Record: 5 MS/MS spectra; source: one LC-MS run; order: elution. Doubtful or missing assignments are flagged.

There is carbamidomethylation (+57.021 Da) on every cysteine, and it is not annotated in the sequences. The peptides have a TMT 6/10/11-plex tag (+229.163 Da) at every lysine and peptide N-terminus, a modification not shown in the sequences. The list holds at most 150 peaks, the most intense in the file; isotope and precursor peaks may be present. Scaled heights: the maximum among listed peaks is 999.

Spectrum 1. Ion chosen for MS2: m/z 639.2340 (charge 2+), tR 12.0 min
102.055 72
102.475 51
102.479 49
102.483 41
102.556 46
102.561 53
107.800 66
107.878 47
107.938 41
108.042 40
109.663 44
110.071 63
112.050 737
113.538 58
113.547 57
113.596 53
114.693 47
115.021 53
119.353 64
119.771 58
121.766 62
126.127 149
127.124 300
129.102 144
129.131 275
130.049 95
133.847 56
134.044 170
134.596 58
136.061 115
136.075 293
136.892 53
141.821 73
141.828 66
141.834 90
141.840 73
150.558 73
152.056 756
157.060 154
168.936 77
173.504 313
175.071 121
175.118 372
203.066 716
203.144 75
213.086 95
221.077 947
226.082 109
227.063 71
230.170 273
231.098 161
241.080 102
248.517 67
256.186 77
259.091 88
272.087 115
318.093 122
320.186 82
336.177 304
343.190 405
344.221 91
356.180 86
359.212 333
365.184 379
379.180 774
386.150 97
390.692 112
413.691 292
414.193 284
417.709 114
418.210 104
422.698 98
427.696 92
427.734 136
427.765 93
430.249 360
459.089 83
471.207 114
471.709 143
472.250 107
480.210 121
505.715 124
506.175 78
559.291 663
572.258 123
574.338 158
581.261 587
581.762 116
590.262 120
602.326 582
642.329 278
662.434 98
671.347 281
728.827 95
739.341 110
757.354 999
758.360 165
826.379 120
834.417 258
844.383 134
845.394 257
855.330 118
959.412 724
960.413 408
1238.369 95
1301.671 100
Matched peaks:
134.04	y1 +D
221.08	y2 +S
359.21	b1 +E
430.25	b2 +A
559.29	b3 +E
855.33	b5 +T[Phospho]D
203.07	y2-H2O
318.09	y3-H2O
642.33	b4-H3PO4
757.35	b5-H3PO4
844.38	b6-H3PO4
959.41	b7-H3PO4
102.06	immonium E
230.17	cleaved tag
126.13	reporter ion
127.12	reporter ion
129.13	reporter ion
758.36	b5-H3PO4+i
960.41	b7-H3PO4+i
ID: EAET[Phospho]DSDSD
Chance of being right: 0.99

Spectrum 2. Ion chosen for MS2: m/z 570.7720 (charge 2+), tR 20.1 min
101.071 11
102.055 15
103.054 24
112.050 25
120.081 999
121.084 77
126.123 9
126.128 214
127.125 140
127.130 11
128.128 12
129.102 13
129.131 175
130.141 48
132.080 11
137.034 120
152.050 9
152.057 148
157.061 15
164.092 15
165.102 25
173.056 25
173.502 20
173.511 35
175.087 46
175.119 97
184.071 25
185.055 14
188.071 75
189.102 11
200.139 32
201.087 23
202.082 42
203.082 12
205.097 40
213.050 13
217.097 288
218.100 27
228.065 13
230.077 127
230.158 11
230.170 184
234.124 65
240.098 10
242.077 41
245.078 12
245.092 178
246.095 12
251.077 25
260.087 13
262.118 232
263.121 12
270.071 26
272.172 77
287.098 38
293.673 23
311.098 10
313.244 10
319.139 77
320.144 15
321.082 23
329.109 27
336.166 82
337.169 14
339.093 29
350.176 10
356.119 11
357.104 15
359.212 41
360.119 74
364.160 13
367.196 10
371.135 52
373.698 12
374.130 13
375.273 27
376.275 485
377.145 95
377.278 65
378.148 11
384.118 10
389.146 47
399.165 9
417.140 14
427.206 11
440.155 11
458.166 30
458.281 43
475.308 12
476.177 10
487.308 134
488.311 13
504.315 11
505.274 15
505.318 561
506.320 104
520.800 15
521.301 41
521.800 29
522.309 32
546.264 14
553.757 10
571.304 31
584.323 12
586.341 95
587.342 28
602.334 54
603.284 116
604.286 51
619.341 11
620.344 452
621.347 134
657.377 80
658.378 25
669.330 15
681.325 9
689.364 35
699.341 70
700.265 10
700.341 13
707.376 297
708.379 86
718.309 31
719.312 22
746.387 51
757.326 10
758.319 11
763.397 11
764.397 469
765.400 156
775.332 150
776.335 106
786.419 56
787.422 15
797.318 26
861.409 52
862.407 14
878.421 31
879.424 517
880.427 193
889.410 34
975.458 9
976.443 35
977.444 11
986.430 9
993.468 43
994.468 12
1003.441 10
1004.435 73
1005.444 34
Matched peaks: no ion series assigned
ID: unknown

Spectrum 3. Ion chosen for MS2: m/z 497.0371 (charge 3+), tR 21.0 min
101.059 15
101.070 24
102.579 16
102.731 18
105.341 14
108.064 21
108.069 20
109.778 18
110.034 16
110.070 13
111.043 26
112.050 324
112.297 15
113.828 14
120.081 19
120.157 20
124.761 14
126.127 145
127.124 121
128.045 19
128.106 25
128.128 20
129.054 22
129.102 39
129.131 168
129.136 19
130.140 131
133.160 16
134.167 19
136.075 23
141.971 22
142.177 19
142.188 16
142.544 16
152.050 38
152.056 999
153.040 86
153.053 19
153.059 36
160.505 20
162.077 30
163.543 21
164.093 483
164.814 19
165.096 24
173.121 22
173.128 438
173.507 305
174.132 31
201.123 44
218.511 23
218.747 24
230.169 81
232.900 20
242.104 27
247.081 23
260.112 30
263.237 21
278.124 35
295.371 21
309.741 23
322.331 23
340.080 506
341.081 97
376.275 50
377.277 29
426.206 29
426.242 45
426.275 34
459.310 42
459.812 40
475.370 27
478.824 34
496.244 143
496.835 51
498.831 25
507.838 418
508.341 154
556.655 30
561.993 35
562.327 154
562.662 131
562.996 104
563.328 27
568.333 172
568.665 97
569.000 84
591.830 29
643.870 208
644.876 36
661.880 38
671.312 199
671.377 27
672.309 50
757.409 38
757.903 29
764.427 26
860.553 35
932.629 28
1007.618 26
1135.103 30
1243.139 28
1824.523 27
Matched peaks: no ion series assigned
ID: no confident match

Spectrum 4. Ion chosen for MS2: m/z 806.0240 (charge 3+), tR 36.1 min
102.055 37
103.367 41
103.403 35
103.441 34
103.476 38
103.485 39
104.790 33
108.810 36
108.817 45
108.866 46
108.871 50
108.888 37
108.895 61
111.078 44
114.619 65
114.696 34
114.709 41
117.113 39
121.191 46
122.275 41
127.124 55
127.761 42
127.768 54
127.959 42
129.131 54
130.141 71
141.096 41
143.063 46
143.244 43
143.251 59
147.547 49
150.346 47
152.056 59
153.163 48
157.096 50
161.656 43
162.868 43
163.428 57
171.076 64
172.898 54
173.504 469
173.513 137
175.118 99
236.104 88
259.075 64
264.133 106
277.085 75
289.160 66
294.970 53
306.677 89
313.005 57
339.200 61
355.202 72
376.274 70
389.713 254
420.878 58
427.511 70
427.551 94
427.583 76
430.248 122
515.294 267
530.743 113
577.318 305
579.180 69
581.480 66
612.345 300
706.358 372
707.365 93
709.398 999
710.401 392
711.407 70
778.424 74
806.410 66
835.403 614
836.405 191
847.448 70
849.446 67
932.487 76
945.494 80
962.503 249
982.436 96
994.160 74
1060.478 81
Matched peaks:
175.12	y1 +R
515.29	y5
612.35	y6 +P
306.68	y6^2
709.40	y7 +P
355.20	y7^2
1060.48	y10 +PSS[Phospho]
530.74	y10^2
430.25	b2 +EA
577.32	b3 +F
706.36	b4 +E
835.40	b5 +E
982.44	b6 +M[Oxidation]
778.42	y8-H3PO4
389.71	y8-H3PO4^2
962.50	y10-H3PO4
157.10	internal GV
259.08	internal EM[Oxidation]-H2O
277.09	internal EM[Oxidation]
102.06	immonium E
127.12	reporter ion
129.13	reporter ion
130.14	reporter ion
707.37	b4+i
710.40	y7+i
711.41	y7+2i
836.41	b5+i
ID: EAFEEM[Oxidation]EGTSPSS[Phospho]PPPSGVR
Chance of being right: 0.98

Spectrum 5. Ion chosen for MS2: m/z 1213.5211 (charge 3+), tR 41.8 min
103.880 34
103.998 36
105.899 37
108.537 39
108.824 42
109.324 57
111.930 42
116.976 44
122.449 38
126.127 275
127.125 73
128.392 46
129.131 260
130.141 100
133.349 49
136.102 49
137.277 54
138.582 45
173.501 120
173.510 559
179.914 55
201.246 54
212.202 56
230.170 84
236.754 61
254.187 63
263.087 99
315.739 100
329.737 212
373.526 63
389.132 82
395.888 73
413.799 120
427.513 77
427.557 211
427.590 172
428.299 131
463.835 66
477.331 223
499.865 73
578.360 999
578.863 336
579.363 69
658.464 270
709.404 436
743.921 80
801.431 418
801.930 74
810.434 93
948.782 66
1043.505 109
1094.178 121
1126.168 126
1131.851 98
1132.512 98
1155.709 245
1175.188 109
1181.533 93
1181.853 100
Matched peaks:
263.09	y2 +DE
658.46	b2 +AK
329.74	b2^2
477.33	b5^2 +PVV
1155.71	b7 +SD
578.36	b7^2
709.40	b9^2 +FD
743.92	b10-H3PO4^2
801.43	b11-H3PO4^2
389.13	internal GTDD
230.17	cleaved tag
126.13	reporter ion
127.13	reporter ion
129.13	reporter ion
130.14	reporter ion
578.86	b7^2+i
579.36	b7^2+2i
801.93	b11-H3PO4^2+i
ID: AKPVVSDFDS[Phospho]DEEQDEREQSEGSGTDDE
Chance of being right: 0.40
Runners-up: AKPVVSDFDSDEEQDEREQS[Phospho]EGSGTDDE (prob. 0.20); AKPVVSDFDSDEEQDEREQSEGS[Phospho]GTDDE (prob. 0.20); AKPVVSDFDSDEEQDEREQSEGSGT[Phospho]DDE (prob. 0.10)

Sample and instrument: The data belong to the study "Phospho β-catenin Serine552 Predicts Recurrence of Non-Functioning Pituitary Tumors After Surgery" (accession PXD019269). organism=Homo sapiens. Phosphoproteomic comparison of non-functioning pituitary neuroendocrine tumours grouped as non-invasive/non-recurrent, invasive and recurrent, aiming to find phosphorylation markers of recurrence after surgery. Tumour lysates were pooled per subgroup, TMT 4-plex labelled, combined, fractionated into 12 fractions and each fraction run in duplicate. Conditions of this sample: material: pituitary tumour tissue; clinical group: non-functioning pituitary tumour; extract: TiO2 phosphopeptide enrichment; tmt channels: non-invasive/non-recurrent (126), invasive (127, 129), recurrent (130); fraction: bRPLC fraction 1. The enzyme used for digestion was trypsin. Setup: LTQ Orbitrap, HCD.